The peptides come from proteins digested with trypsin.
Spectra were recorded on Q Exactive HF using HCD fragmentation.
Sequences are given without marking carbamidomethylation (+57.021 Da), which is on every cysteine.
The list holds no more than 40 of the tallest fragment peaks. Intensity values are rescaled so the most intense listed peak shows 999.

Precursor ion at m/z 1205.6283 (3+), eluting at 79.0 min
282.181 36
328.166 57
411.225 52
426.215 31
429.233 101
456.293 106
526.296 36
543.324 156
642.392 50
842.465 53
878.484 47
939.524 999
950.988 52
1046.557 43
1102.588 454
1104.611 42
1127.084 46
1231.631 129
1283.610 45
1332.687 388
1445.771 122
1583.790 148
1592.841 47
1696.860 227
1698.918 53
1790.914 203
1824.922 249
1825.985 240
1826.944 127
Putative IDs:
1. VVTEIFEEVAESHLIQPTFITEYPAEVSPLAR | 0.90
Chemical formula: C166H256N38O52
Calculated monoisotopic mass: 3613.8556 Da
Intensity explained: 84%
Precursor neutral mass: 3613.863 Da
Fragment matches: 282.181 b3-H2O, 411.225 b4-H2O, 429.233 b4, 456.293 y4, 526.296 y5-NH3, 543.324 y5, 642.392 y6, 842.465 y8, 939.524 y9, 950.988 y17-H2O++, 1046.557 b9, 1102.588 y10, 1231.631 y11, 1332.687 y12, 1445.771 y13, 1583.790 b14, 1592.841 y14, 1696.860 b15, 1790.914 y16, 1824.922 b16